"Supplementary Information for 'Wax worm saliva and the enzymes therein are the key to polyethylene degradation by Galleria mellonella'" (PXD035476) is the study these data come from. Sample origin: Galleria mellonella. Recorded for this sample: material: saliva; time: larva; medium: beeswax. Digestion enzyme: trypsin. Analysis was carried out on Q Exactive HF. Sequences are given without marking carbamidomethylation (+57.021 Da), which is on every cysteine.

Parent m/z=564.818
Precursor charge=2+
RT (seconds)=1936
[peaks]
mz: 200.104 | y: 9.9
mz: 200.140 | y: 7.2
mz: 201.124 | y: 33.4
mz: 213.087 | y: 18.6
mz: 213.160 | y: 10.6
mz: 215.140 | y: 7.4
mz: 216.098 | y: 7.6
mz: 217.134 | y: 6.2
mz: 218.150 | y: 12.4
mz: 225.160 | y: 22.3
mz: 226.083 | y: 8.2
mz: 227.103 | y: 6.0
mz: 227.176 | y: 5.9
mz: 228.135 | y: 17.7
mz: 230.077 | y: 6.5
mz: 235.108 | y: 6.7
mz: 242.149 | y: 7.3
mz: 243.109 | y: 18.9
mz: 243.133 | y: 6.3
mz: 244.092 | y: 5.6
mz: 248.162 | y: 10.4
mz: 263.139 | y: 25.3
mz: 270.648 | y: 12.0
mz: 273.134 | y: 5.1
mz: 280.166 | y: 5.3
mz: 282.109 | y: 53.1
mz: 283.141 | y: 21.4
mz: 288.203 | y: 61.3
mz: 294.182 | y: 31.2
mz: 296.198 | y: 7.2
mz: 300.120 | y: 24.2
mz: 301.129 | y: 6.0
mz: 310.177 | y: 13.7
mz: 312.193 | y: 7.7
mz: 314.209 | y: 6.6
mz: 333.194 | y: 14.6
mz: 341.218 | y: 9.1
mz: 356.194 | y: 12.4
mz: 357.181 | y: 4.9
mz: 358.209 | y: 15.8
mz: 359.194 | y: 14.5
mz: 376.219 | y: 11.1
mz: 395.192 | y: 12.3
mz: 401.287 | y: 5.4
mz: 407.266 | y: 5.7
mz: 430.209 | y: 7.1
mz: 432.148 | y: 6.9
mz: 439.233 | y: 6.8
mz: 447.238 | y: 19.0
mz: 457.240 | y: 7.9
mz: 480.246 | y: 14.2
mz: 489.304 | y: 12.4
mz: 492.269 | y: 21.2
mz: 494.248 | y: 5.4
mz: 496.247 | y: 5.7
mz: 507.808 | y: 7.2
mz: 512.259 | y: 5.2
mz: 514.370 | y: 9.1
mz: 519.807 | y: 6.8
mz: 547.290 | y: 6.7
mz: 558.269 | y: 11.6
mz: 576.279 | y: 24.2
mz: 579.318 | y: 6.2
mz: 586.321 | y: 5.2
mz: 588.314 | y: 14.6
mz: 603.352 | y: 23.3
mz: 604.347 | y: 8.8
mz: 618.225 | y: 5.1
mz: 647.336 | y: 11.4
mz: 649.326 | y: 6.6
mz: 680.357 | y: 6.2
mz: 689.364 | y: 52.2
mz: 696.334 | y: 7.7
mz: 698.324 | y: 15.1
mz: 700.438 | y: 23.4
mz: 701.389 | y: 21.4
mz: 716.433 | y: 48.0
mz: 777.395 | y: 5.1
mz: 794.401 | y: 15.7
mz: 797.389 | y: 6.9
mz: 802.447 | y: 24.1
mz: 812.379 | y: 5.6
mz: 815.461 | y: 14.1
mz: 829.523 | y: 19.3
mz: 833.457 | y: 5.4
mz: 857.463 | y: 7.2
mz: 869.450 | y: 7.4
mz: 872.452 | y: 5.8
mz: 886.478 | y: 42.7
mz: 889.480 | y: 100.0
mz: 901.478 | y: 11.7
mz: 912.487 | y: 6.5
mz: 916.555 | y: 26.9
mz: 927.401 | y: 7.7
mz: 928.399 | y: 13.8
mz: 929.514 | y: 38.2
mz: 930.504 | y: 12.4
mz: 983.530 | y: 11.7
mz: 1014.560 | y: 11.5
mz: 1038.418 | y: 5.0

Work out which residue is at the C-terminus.
It is lysine (K).

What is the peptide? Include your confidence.
DPSLLNIQTK
Probability: 99%
Could also be: -

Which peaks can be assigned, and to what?
b3-H2O = 282.109; y6 = 716.433; y8 = 916.555; b3 = 300.120; y5 = 603.352; y7 = 829.523; b2 = 213.087; y3-H2O = 358.209; y3-NH3 = 359.194; int. NIQ = 356.194; y4 = 489.304; b4-H2O = 395.192; y3 = 376.219; y2 = 248.162; int. LLN = 341.218; int. NIQT = 457.240; int. SLL-H2O = 296.198; int. SLL = 314.209; y5-NH3 = 586.321